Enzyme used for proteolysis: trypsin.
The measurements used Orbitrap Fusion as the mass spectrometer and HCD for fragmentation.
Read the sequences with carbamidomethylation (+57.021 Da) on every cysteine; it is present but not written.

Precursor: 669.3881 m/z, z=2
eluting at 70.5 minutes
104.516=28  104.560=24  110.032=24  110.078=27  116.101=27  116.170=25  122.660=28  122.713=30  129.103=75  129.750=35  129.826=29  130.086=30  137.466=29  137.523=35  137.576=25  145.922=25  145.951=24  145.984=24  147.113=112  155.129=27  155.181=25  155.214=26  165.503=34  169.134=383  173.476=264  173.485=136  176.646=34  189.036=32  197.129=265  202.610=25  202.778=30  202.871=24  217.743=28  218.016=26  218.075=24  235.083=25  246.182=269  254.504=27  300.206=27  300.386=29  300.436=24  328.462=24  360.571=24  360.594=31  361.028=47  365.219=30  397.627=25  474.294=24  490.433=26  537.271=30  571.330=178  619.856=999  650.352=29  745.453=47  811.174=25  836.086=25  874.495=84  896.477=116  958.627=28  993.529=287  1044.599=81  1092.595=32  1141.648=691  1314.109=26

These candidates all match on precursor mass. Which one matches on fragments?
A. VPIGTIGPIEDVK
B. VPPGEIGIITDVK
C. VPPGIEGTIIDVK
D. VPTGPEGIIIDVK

C, i.e. VPPGIEGTIIDVK. Count of matched b and y ions: 7 for A, 10 for B, 12 for C and 8 for D.

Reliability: 0.99
Ion assignments: 129.103 = y1-H2O | 130.086 = y1-NH3 | 147.113 = y1 | 169.134 = a2 | 197.129 = b2 | 246.182 = y2 | 365.219 = int. PPGI | 474.294 = y4 | 571.330 = y11^2 | 619.856 = y12^2 | 650.352 = b7 | 745.453 = y7 | 874.495 = y8 | 1044.599 = y10 | 1092.595 = b11 | 1141.648 = y11